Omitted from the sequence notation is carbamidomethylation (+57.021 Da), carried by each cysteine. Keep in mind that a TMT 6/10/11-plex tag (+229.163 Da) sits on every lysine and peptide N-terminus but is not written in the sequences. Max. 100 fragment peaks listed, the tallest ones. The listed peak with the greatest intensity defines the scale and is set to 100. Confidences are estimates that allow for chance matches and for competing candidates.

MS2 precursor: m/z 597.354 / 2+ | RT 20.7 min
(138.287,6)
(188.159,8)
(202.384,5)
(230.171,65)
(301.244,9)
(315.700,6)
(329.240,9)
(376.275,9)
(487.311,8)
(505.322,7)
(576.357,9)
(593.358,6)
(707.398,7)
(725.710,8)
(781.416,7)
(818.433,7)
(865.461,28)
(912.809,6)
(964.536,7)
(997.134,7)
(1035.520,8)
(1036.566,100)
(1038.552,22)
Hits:
- VGTMAEK | 99%
PTMs: only the fixed ones; Formula: C46[13C]8H94N10[15N]2O15S; Calculated mass: 1192.6891 Da; Backbone bonds with an ion: 5 of 6; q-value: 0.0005; Measured neutral mass: 1192.693 Da; Residues the ladder does not order: G2-T3
Fragment matches: 230.171 is intact tag | 865.461 is y6 | 376.275 is y1 | 301.244 is a1 | 576.357 is y3 | 329.240 is b1 | 487.311 is b3 | 505.322 is y2 | 707.398 is y4 | 818.433 is b6

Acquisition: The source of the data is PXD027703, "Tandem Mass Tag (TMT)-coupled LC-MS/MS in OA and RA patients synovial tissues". This sample is of Homo sapiens origin. Sample details: run type: fraction series; material: synovial tissue; mixed groups: rheumatoid arthritis pools and osteoarthritis pools; extract: high pH reversed-phase peptide fraction. Digestion of the proteins employed trypsin. Instrument = Q Exactive; fragmentation = HCD.